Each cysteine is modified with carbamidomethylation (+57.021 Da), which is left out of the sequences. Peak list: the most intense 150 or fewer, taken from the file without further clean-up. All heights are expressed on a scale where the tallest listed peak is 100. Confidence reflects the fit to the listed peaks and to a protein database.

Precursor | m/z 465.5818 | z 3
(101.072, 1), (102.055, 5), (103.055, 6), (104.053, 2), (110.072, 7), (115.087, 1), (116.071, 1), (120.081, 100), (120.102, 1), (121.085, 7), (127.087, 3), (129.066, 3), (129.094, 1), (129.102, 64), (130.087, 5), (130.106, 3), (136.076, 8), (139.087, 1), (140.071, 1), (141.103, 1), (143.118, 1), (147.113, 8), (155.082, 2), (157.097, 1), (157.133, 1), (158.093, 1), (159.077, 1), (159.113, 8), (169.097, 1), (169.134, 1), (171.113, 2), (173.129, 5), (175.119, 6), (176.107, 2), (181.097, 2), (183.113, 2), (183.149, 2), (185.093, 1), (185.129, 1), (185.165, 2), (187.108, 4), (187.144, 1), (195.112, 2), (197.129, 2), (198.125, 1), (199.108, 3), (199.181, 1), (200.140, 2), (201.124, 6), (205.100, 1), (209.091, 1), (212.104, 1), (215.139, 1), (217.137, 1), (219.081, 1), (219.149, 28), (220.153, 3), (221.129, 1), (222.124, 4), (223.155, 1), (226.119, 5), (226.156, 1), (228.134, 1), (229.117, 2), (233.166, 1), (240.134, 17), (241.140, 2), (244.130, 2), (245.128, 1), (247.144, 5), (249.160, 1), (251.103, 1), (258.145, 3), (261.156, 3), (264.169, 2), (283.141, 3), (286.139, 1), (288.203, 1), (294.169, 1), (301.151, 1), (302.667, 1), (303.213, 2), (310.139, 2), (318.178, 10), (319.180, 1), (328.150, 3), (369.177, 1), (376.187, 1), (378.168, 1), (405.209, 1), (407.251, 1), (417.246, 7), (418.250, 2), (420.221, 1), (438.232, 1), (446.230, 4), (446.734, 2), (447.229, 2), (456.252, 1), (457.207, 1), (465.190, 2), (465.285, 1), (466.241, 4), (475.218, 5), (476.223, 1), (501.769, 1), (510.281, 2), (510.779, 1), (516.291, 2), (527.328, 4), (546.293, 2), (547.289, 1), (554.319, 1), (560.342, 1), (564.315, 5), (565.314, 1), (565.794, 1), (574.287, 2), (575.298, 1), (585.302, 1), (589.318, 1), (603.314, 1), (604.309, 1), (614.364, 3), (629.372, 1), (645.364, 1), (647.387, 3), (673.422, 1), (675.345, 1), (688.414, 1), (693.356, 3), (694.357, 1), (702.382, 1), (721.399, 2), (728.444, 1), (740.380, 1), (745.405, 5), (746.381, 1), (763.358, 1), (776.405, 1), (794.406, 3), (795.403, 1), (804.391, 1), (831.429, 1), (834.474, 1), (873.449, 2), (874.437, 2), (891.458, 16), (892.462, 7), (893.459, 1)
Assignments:
147.113	y1
261.156	y2
318.178	y3
417.246	y4
564.315	y5
693.356	y6
794.406	y7
891.458	y8
446.230	y8^2+
510.281	y9^2+
247.144	b2
376.187	b3
702.382	b6
831.429	b7
129.102	y1-H2O
130.087	y1-NH3
244.130	y2-NH3
301.151	y3-NH3
547.289	y5-NH3
675.345	y6-H2O
873.449	y8-H2O
874.437	y8-NH3
501.769	y9-NH3^2+
565.794	y10-H2O^2+
219.149	a2
157.097	int VG
171.113	int PT-CO
181.097	int PT-H2O
199.108	int PT
201.124	int VE-CO
226.156	int KP
229.117	int VE
240.134	int EK-H2O
258.145	int EK
310.139	int PTE-H2O
328.150	int PTE
378.168	int TEF
475.218	int PTEF
574.287	int PTEFV
102.055	Imm-E
120.081	Imm-F
121.085	Imm-F iso1
130.106	y1-H2O iso1
220.153	a2 iso1
241.140	int EK-H2O iso1
319.180	y3 iso1
418.250	y4 iso1
446.734	y8^2+ iso1
476.223	int PTEF iso1
510.779	y9^2+ iso1
565.314	y5 iso1
694.357	y6 iso1
795.403	y7 iso1
892.462	y8 iso1
893.459	y8 iso2
Top candidate: FVEKPTEFVGNK - confident
Mods: none
Chemical formula: C65H99N15O19
Calculated monoisotopic mass: 1393.7242 Da
Precursor error: -0.4 ppm
Matched intensity: 69%
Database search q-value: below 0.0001
Protein's organism: Echinococcus multilocularis
Neutral mass: 1393.724 Da

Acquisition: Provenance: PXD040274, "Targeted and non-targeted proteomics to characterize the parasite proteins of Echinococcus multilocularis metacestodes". Sampled organism(s): Echinococcus multilocularis. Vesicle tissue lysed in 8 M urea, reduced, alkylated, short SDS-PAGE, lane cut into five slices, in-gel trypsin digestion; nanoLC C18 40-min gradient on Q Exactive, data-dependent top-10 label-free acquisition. Sample conditions: material: metacestode vesicle tissue; method: nanoLC C18, Q Exactive, data-dependent label-free. Digestion was done with trypsin. MS/MS fragmentation: HCD.